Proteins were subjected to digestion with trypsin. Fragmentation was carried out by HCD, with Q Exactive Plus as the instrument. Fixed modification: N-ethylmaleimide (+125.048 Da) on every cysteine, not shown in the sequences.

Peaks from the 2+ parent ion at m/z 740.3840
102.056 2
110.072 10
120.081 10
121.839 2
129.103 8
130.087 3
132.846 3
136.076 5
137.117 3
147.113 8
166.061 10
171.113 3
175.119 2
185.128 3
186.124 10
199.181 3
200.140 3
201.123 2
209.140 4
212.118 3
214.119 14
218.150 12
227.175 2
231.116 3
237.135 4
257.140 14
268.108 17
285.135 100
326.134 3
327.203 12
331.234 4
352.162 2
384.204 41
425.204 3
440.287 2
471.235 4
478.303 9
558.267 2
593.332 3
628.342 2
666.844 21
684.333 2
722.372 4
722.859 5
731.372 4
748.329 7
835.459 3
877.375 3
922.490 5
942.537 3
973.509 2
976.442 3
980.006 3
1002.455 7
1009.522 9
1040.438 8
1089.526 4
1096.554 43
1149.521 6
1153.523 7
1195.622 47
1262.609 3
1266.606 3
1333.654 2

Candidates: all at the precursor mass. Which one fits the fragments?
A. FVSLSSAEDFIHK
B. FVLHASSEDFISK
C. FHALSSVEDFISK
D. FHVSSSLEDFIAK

D, namely FHVSSSLEDFIAK.

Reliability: 90%
Labelled peaks: 102.056 = immonium E | 110.072 = immonium H | 120.081 = immonium F | 129.103 = y(1)-H2O | 130.087 = y(1)-NH3 | 147.113 = y(1) | 185.128 = int(IA) | 200.140 = y(2)-H2O | 201.123 = y(2)-NH3 | 209.140 = int(HV-CO) | 218.150 = y(2) | 237.135 = int(HV) | 257.140 = a(2) | 285.135 = b(2) | 331.234 = y(3) | 384.204 = b(3) | 471.235 = b(4) | 478.303 = y(4) | 558.267 = b(5) | 593.332 = y(5) | 666.844 = y(12)(2+) | 722.372 = y(6) | 731.372 = parent-H2O(2+) | 835.459 = y(7) | 922.490 = y(8) | 1002.455 = b(9) | 1009.522 = y(9) | 1096.554 = y(10) | 1149.521 = b(10) | 1195.622 = y(11) | 1262.609 = b(11) | 1333.654 = b(12)